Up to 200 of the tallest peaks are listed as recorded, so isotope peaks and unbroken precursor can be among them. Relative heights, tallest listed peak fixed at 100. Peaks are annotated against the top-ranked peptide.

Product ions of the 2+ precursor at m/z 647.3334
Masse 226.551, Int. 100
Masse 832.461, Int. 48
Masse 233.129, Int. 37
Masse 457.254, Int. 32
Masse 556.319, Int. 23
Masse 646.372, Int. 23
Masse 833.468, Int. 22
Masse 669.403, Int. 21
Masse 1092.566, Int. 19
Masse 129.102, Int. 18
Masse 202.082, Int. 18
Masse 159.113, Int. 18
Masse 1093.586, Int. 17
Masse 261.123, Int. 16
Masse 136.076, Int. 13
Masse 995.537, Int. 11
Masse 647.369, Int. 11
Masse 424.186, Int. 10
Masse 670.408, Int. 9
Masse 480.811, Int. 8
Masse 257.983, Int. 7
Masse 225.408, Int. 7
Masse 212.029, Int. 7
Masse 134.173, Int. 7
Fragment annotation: 457.254 = y4, 556.319 = y5, 669.403 = y6, 832.461 = y7, 995.537 = y8, 1092.566 = y9, 202.082 = b2, 233.129 = internal PY-CO, 261.123 = internal PY, 424.186 = internal PYY, 136.076 = imm(Y), 670.408 = y6 isotope, 833.468 = y7 isotope
Sequence: SNPYYIVPQGR - secure
Mods: none
Chemical formula: C59H88N16O17
Precursor mass error: +0.7 ppm
Explained intensity: 56%
Bonds covered: 6 of 10
Residues whose order the peaks leave open: S1-N2, P8-R11

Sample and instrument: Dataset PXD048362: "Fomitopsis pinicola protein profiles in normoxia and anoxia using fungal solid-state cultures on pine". This one is from Fomitopsis pinicola. The proteins had been digested by trypsin. Acquisition was done on Orbitrap Exploris 480.